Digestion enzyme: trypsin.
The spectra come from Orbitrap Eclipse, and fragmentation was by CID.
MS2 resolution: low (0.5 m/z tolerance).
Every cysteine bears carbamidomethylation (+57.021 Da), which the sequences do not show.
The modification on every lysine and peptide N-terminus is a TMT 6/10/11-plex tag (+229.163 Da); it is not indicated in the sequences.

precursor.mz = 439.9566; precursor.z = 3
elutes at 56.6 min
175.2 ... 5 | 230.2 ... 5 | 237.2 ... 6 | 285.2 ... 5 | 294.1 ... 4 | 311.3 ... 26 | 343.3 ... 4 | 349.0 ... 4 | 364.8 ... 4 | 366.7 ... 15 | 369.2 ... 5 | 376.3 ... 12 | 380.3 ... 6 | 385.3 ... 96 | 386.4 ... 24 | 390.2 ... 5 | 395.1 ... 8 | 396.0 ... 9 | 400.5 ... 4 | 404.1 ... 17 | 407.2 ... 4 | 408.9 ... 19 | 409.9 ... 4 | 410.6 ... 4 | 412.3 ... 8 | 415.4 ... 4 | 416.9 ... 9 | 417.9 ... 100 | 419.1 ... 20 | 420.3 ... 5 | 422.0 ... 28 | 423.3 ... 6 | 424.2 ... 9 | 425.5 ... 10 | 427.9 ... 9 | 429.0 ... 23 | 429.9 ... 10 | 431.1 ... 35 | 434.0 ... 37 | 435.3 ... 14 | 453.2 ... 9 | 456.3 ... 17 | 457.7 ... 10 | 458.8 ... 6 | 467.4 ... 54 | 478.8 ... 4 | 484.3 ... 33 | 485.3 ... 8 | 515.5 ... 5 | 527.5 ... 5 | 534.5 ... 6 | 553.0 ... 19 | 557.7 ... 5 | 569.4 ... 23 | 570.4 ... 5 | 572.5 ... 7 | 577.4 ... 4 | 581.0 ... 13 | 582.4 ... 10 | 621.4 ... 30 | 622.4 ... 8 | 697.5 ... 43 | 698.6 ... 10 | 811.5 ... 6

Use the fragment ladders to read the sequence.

The precursor, m/z 439.9566 with charge state 3+, has neutral mass 1316.848 Da.

From the C-terminus, the y series, with water plus one proton (19.018) as its origin:
y1 175.2: +156.2 = R
y3 385.3: +210.1 = tentatively L/I + P, order unknown
y4 484.3: +99.0 = V
y5 621.4: +137.1 = H
Remaining mass between the last y ion and MH+: 696.5 = a stretch that the mass alone does not identify

Here is the b series, read from the N-terminus and starting from a proton (1.007):
b1 343.3: +342.3 = L/I with the terminal +229.16
b2 456.3: +113.0 = L/I
b3 569.4: +113.1 = L/I
b4 697.5: +128.1 = Q

So far the sequence reads LLLQHV<210.1>R, with masses in place of the unread parts. I and L are not distinguished.

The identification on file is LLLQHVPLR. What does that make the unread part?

210.1 Da is PL, whose residues add up to 210.137.
Whole peptide: calculated 1316.850 Da, measured 1316.848.

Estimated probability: 0.99
Explained peaks:
mz,ion
175.2,y1
311.3,y5++
343.3,b1
385.3,y3
386.4,y3 isotope
408.9,b5-H2O++
417.9,b5++
434.0,prec-H2O+++
456.3,b2
467.4,b6++
484.3,y4
485.3,y4 isotope
569.4,b3
570.4,b3 isotope
572.5,b8++
621.4,y5
622.4,y5 isotope
697.5,b4
698.6,b4 isotope